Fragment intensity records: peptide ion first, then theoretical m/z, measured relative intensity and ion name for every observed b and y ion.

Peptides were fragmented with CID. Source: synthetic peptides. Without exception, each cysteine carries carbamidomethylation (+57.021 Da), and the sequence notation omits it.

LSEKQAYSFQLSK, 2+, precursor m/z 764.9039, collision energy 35
[234.145, 4] (y2), [329.182, 2] (b6++), [330.166, 4] (b3), [347.229, 10] (y3), [355.198, 2] (y6++), [458.261, 17] (b4)
[475.287, 9] (y4), [527.764, 3] (b9++), [586.320, 35] (b5), [591.793, 6] (b10++), [600.325, 38] (y10++), [622.356, 16] (y5)
[648.335, 2] (b11++), [657.357, 26] (b6), [664.846, 31] (y11++), [691.851, 6] (b12++), [708.362, 32] (y12++), [709.388, 56] (y6)
[820.420, 30] (b7), [872.451, 62] (y7), [907.452, 9] (b8), [943.488, 98] (y8), [1054.520, 40] (b9), [1071.547, 100] (y9)
[1182.579, 16] (b10), [1199.642, 8] (y10), [1295.663, 19] (b11), [1328.684, 3] (y11), [1382.695, 7] (b12)

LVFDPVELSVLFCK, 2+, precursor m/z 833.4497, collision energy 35
[307.143, 14] (y2), [360.228, 1] (b3), [454.212, 36] (y3), [475.255, 22] (b4), [498.265, 13] (y8++), [567.296, 37] (y4)
[572.308, 8] (b5), [596.326, 61] (y10++), [653.839, 5] (y11++), [666.364, 24] (y5), [671.376, 18] (b6), [727.373, 100] (y12++)
[753.396, 65] (y6), [776.908, 12] (y13++), [800.419, 23] (b7), [866.480, 25] (y7), [913.503, 41] (b8), [995.523, 22] (y8)
[1000.535, 17] (b9), [1094.591, 8] (y9), [1099.603, 27] (b10), [1191.644, 93] (y10), [1212.688, 27] (b11), [1306.671, 44] (y11)
[1359.756, 16] (b12), [1453.740, 16] (y12), [1519.786, 5] (b13)

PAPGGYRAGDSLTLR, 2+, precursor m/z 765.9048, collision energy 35
[389.251, 1] (y3), [502.335, 2] (y4), [515.241, 2] (b11++), [543.256, 2] (b6), [571.783, 6] (b12++), [576.312, 2] (y10++)
[589.367, 100] (y5), [604.823, 3] (y11++), [622.307, 3] (b13++), [678.849, 3] (b14++), [681.860, 21] (y13++), [699.357, 5] (b7)
[704.394, 2] (y6), [717.378, 6] (y14++), [827.416, 1] (b9), [832.452, 9] (y8), [942.443, 97] (b10), [1142.559, 2] (b12)
[1243.607, 2] (b13), [1356.691, 8] (b14)

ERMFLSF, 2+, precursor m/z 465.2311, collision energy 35
[166.086, 80] (y1), [253.118, 100] (y2), [286.151, 7] (b2), [339.176, 2] (b5++), [366.202, 19] (y3), [382.692, 13] (b6++)
[400.710, 4] (y6++), [417.191, 4] (b3), [513.271, 4] (y4), [564.260, 12] (b4), [644.311, 11] (y5), [677.344, 93] (b5)
[764.376, 90] (b6), [800.412, 3] (y6)

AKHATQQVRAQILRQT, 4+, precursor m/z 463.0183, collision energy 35
[200.139, 3] (b2), [248.124, 2] (y2), [255.145, 5] (b5++), [259.158, 2] (y4++), [288.828, 3] (b8+++), [319.174, 8] (b6++)
[337.198, 2] (b3), [340.861, 2] (b9+++), [364.540, 2] (b10+++), [383.204, 3] (b7++), [404.225, 16] (y3), [404.911, 4] (y10+++)
[407.227, 17] (b11+++), [408.235, 5] (b4), [432.738, 9] (b8++), [444.921, 7] (b12+++), [447.597, 51] (y11+++), [481.279, 3] (y12+++)
[493.299, 13] (y8++), [504.958, 3] (y13+++), [509.283, 2] (b5), [510.789, 5] (b9++), [517.309, 25] (y4), [534.650, 6] (b14+++)
[542.833, 38] (y9++), [546.307, 4] (b10++), [550.645, 42] (y14+++), [577.336, 5] (b15+++), [593.343, 10] (y15+++), [606.862, 100] (y10++)
[610.336, 30] (b11++), [630.393, 6] (y5), [637.342, 2] (b6), [666.878, 12] (b12++), [670.891, 21] (y11++), [721.415, 2] (y12++)
[756.934, 3] (y13++)

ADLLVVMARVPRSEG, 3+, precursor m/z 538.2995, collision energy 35
[187.071, 4] (b2), [205.082, 2] (y2), [300.155, 9] (b3), [400.722, 8] (y7++), [413.239, 12] (b4), [436.241, 23] (y8++)
[448.215, 3] (y4), [485.281, 32] (b9++), [501.761, 64] (y9++), [512.308, 29] (b5), [545.268, 14] (y5), [551.295, 37] (y10++)
[583.342, 1] (b11++), [600.830, 100] (y11++), [611.376, 4] (b6), [644.336, 5] (y6), [657.372, 47] (y12++), [661.392, 5] (b12++)
[704.908, 2] (b13++), [713.914, 40] (y13++), [742.417, 3] (b7), [769.430, 3] (b14++), [771.427, 3] (y14++), [800.437, 2] (y7)
[813.454, 2] (b8), [871.474, 7] (y8), [969.555, 2] (b9)

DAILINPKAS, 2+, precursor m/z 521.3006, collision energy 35
[177.087, 16] (y2), [187.071, 10] (b2), [300.155, 68] (b3), [305.182, 24] (y3), [371.727, 2] (y7++), [402.235, 41] (y4)
[413.239, 85] (b4), [428.269, 33] (y8++), [433.261, 4] (b8++), [463.787, 1] (y9++), [468.779, 31] (b9++), [516.278, 9] (y5)
[526.324, 7] (b5), [629.362, 95] (y6), [640.366, 30] (b6), [737.419, 2] (b7), [742.446, 100] (y7), [855.530, 11] (y8)
[865.514, 62] (b8), [936.551, 31] (b9)

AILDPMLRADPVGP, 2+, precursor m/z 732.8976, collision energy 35
[272.160, 5] (y3), [298.213, 4] (b3), [413.239, 22] (b4), [478.255, 1] (y9++), [484.240, 1] (y5), [510.292, 2] (b5)
[526.781, 56] (y10++), [548.795, 1] (b10++), [555.277, 1] (y6), [584.295, 19] (y11++), [597.321, 13] (b11++), [640.837, 62] (y12++)
[641.333, 32] (b6), [646.855, 4] (b12++), [675.366, 4] (b13++), [697.379, 3] (y13++), [711.378, 47] (y7), [754.417, 23] (b7)
[824.462, 14] (y8), [955.503, 7] (y9), [1052.556, 100] (y10), [1167.583, 23] (y11), [1193.635, 5] (b11), [1280.667, 6] (y12)

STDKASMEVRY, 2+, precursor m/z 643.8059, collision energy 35
[304.114, 2] (b3), [338.182, 10] (y2), [432.209, 12] (b4), [437.251, 56] (y3), [475.218, 3] (b9++), [492.253, 40] (y8++)
[503.246, 31] (b5), [549.766, 30] (y9++), [553.269, 30] (b10++), [566.293, 17] (y4), [590.278, 9] (b6), [600.290, 9] (y10++)
[697.334, 20] (y5), [721.319, 5] (b7), [784.366, 100] (y6), [850.361, 19] (b8), [855.403, 100] (y7), [949.430, 5] (b9)
[983.498, 6] (y8), [1098.525, 6] (y9)

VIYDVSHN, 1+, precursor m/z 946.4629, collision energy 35
[270.120, 9] (y2), [357.152, 51] (y3), [376.223, 1] (b3), [456.220, 38] (y4), [491.250, 19] (b4), [571.247, 31] (y5)
[590.318, 18] (b5), [677.350, 13] (b6), [734.310, 55] (y6), [814.409, 100] (b7), [847.394, 5] (y7)